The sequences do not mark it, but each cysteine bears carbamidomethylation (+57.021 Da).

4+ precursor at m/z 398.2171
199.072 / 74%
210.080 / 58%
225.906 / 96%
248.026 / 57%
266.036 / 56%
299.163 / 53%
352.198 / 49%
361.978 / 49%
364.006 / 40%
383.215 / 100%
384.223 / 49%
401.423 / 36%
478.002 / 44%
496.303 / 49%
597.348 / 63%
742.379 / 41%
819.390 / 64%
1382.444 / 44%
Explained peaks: 383.215: y3 | 496.303: y4 | 597.348: y5 | 352.198: b3
Peptide: TIHLNIDDATLAHR (confidence 90%)
Modifications: none | Molecular formula: C68H112N22O22 | Backbone bonds with an ion: 4 of 13 | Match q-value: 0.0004 | Precursor neutral mass: 1588.839 Da

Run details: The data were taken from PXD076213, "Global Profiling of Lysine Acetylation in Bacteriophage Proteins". Protease used: trypsin. Instrument: Q Exactive HF, HCD.